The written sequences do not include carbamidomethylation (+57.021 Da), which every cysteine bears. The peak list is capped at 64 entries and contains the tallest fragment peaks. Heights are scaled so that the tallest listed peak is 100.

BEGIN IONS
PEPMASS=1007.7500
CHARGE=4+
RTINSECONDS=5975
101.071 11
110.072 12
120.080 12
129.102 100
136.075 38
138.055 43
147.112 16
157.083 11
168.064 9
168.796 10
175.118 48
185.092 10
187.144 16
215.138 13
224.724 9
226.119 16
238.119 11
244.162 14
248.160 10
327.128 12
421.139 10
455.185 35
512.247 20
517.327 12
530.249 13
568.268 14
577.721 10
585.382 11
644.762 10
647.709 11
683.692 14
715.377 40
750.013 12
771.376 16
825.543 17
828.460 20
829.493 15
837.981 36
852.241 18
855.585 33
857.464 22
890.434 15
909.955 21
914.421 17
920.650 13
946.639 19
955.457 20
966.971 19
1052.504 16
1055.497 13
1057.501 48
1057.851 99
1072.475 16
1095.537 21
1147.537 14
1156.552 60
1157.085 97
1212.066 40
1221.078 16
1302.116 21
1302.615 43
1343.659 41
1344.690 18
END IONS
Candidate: ASDKQTLLPNDQLYQ[Deamidated]PLKDREDDQYSHLQGNQLR
Estimated confidence: moderate
Close rivals: ASDKQTLLPN[Deamidated]DQLYQPLKDREDDQYSHLQGNQLR (very low); ASDKQTLLPNDQ[Deamidated]LYQPLKDREDDQYSHLQGNQLR (very low)
The peaks do not settle the modification site.
What each peak is (first sequence): 1057.851 y26 3+ | 1156.552 y19 2+ | 175.118 y1 | 1302.615 y21 2+ | 1343.659 y11 | 715.377 y6 | 1212.066 y20-H2O 2+ | 136.075 imm(Y) | 455.185 PNDQ internal | 857.464 b8 | 1095.537 y27 3+ | 512.247 b5-H2O | 828.460 y7 | 955.457 b17-NH3 2+ | 1221.078 y20 2+ | 771.376 y19 3+ | 1147.537 y19-H2O 2+ | 568.268 y14 3+ | 530.249 b5 | 327.128 PND internal | 110.072 imm(H) | 101.071 imm(Q)

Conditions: Sample: Homo sapiens. The sample: material: peripheral blood mononuclear cells; treatment: inflammatory stimulation; extract: cytoplasmic protein fraction; method: Q Exactive, shotgun LC-MS/MS. Digestion was done with trypsin. Precursors were fragmented using HCD.